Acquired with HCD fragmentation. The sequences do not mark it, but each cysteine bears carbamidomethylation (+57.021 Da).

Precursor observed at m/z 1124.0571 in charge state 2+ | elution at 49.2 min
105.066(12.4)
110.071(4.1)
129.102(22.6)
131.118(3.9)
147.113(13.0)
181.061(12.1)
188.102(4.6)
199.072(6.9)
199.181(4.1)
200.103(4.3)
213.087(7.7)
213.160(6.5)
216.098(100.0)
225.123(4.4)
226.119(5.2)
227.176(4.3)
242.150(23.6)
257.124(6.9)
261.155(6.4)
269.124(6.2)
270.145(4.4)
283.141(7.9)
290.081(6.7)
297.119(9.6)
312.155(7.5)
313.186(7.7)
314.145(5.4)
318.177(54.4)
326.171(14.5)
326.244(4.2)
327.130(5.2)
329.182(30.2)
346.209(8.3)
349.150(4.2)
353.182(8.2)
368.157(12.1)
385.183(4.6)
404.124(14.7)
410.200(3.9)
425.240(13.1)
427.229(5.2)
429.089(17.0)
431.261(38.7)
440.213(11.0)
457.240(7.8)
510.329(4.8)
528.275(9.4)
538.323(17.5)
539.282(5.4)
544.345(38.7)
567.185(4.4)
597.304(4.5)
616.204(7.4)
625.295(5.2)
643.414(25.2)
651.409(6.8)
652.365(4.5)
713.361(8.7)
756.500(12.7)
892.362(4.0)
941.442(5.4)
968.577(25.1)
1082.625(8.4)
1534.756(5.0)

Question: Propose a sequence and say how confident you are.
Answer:
1. SQLQANAYCENPDIVLIGNK (99%)

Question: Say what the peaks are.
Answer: 147.11 y1, 261.16 y2, 318.18 y3, 431.26 y4, 544.35 y5, 643.41 y6, 756.50 y7, 968.58 y9, 1082.63 y10, 1534.76 y13, 216.10 b2, 329.18 b3, 457.24 b4, 528.28 b5, 713.36 b7, 129.10 y1-H2O, 199.07 b2-NH3, 312.16 b3-NH3, 440.21 b4-NH3, 625.30 b6-NH3, 188.10 a2, 199.18 int(LI-CO), 200.10 int(QA), 213.09 int(PD), 213.16 int(IV), 227.18 int(LI), 242.15 int(QL), 257.12 int(ANA), 290.08 int(CE), 313.19 int(LQA), 314.15 int(QAN), 326.17 int(PDI), 326.24 int(IVL), 327.13 int(NPD), 349.15 int(NAY), 385.18 int(QANA), 404.12 int(CEN), 425.24 int(PDIV), 427.23 int(LQAN), 538.32 int(PDIVL), 567.19 int(YCEN), 651.41 int(PDIVLI)

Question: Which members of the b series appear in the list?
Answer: b2, b3, b4, b5 and b7.

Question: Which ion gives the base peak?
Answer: That's b2 at m/z 216.098, in other words the first 2 residues (SQ), charge 1+.

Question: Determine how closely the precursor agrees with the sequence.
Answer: Taking 1124.0573 as the calculated m/z, the error equals -0.2 ppm.

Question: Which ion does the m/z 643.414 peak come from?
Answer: Ion y6 is the peak at m/z 643.414: the last 6 residues (VLIGNK), charge 1+.